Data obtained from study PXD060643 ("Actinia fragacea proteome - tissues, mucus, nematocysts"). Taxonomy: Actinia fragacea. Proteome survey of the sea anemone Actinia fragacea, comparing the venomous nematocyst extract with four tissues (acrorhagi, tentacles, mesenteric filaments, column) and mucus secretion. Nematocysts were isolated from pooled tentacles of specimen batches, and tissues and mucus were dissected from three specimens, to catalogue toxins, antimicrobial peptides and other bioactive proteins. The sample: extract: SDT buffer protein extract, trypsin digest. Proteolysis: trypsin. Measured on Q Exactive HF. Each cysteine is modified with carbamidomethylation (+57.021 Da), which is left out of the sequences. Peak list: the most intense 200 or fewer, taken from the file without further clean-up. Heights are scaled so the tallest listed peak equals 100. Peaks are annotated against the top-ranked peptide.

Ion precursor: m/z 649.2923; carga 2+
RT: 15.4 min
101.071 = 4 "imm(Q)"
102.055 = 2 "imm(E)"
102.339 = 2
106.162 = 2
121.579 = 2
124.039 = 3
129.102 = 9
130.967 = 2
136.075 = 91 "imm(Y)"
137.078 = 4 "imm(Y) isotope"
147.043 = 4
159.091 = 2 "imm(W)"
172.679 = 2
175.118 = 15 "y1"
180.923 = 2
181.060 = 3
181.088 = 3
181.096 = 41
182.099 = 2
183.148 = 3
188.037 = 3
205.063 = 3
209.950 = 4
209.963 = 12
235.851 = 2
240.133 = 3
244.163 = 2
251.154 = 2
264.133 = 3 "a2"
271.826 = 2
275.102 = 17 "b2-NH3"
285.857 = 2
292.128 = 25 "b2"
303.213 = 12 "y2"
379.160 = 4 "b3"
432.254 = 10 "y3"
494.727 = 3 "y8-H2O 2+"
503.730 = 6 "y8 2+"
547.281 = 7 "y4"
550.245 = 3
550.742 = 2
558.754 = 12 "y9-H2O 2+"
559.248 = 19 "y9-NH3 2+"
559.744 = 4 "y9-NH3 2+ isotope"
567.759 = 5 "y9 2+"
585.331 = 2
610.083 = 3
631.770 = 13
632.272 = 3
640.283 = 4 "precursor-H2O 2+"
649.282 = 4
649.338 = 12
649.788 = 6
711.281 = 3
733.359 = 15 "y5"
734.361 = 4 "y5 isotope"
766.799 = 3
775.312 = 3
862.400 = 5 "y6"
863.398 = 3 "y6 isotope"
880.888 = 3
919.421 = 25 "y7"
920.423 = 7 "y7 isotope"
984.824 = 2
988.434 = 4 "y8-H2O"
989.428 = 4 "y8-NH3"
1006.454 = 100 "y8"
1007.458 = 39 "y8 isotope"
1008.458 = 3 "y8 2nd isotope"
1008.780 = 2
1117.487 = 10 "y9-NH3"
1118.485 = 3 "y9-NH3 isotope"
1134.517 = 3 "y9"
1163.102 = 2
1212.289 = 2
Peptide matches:
1) YQSGEWDEKR	almost certain, 99%
Calculated monoisotopic mass: 1296.5735 Da
Explained intensity: 72%
Bonds covered: 9 of 9
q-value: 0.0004
Protein: Calcyphosin-like protein (LOC116299150, A0A6P8ICR7)
Location: 146-155
Neutral mass: 1296.570 Da